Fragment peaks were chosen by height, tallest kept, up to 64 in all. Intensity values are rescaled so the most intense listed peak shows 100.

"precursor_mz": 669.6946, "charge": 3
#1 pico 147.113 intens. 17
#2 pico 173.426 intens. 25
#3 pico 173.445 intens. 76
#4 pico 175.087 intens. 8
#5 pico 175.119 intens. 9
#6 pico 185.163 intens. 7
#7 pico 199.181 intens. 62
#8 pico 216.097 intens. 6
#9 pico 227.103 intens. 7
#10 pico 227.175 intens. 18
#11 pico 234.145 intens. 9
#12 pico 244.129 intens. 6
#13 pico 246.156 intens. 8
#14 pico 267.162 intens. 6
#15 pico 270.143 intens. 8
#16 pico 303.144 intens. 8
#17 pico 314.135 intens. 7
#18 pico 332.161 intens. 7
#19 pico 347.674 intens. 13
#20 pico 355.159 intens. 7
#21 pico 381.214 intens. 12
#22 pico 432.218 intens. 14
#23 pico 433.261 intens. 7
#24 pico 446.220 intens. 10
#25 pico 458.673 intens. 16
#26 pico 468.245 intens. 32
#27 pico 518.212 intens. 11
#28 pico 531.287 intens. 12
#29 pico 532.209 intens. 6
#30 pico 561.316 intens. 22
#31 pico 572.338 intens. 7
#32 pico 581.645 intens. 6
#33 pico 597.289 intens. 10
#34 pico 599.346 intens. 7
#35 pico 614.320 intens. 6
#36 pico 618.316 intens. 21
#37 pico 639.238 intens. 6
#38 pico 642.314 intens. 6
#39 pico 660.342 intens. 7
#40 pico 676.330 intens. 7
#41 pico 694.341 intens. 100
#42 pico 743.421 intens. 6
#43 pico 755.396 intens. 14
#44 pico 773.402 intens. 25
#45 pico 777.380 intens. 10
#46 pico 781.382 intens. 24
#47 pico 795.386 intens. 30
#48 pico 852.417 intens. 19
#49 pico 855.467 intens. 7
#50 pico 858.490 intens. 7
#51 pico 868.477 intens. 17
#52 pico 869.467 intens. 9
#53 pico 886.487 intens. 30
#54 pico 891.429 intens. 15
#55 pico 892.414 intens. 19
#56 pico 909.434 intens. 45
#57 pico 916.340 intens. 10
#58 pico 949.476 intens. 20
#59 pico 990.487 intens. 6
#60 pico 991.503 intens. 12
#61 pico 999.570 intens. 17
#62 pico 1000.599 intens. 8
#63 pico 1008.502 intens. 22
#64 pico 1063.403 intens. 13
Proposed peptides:
- IIEDKSSLIVNTPESFSK: confident
PTMs: none | Elemental formula: C89H147N21O31 | Theoretical neutral mass: 2006.0572 Da | Mass error: +2.4 ppm | Share of listed intensity explained: 58% | Cleavages seen: 13 of 17 | Protein: Coenzyme A disulfide reductase (CoA-disulfide reductase) (CoADR) (CD630_17970, Q187A7) | Residues: 52-69
Matched peaks:
y1: 147.113
a2: 199.181
int. NT: 216.097
int. PE: 227.103
b2: 227.175
y2: 234.145
int. DK: 244.129
int. PES: 314.135
y6 2+: 347.674
y3: 381.214
y8-H2O 2+: 446.220
y4: 468.245
y5: 597.289
b5: 599.346
y6-H2O: 676.330
y6: 694.341
b7-H2O: 755.396
b7: 773.402
y7-H2O: 777.380
y7: 795.386
a8: 858.490
b8-H2O: 868.477
b8-NH3: 869.467
b8: 886.487
y8-H2O: 891.429
y8-NH3: 892.414
y8: 909.434
y9-H2O: 990.487
b9: 999.570
y9: 1008.502

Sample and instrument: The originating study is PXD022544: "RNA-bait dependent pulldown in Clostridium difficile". The biological source of the sample is Clostridioides difficile 630. The proteins had been digested by trypsin. Spectra from Orbitrap Fusion, fragmentation method HCD.